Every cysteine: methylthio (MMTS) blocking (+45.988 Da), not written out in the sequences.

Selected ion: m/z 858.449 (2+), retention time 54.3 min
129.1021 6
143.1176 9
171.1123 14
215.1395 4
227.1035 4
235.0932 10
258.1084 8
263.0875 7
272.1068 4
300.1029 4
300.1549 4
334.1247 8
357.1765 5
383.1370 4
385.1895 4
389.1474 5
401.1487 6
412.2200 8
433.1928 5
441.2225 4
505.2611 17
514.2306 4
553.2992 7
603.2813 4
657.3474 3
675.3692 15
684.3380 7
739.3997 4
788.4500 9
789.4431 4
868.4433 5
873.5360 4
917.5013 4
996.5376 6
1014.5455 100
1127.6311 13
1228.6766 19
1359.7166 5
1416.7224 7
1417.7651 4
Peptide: VAEGMTLPELGLTQEK [99%]
Bond coverage: 10 of 15; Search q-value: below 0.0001; Protein's organism: Diaphorina citri; Precursor neutral mass: 1714.883 Da
Peak assignments:
mz,ion
129.1021,y1-18
143.1176,a2
171.1123,b2
215.1395,int TL
227.1035,int PE
258.1084,int QE
300.1549,b3
357.1765,b4
389.1474,int AEGM
505.2611,y4
675.3692,y6
684.3380,b7-18
788.4500,y7
917.5013,y8
996.5376,y9-18
1014.5455,y9
1127.6311,y10
1228.6766,y11
1359.7166,y12

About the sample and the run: Sample origin: Diaphorina citri. Peptides were produced with trypsin as the protease. Data acquired on Q Exactive.